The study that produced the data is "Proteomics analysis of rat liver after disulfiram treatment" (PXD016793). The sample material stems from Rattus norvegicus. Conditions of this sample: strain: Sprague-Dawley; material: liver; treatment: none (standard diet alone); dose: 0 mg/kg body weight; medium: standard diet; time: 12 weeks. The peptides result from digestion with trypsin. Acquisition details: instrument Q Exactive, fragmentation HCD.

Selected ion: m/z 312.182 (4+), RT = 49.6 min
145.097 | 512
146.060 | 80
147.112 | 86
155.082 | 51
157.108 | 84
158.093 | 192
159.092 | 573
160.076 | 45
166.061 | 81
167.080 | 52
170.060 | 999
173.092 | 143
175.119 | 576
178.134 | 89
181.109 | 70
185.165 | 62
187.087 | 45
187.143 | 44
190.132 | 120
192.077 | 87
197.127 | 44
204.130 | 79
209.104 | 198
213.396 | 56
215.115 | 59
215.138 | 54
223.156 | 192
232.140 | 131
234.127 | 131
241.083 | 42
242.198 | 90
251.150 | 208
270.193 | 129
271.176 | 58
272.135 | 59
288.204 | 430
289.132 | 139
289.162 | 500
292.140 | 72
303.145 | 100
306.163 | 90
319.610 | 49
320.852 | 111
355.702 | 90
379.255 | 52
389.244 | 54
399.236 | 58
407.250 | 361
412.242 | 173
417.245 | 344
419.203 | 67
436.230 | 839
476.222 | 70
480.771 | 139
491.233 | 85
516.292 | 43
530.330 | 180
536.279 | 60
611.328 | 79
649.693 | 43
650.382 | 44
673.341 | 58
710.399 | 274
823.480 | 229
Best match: ITAHLVH(+57.02)ELR
How sure: 0.90
PTMs: carbamidomethylation on H7
Calculated mass: 1244.6990 Da
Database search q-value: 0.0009
Protein match: 3-ketoacyl-CoA thiolase, mitochondrial (Acaa2, P13437)
Taxon: Rattus norvegicus
Measured neutral mass: 1244.699 Da
Order not shown by the fragments: I1-T2
Peaks accounted for: y1-H2O (157.108); y1-NH3 (158.093); y1 (175.119); a2 (187.143); b2-H2O (197.127); b2 (215.138); y2-H2O (270.193); y2-NH3 (271.176); y2 (288.204); y4++ (306.163); y7+++ (320.852); y5++ (355.702); y3-H2O (399.236); y6++ (412.242); y3 (417.245); y7++ (480.771); y8++ (516.292); y4 (611.328); y5 (710.399); y6 (823.480)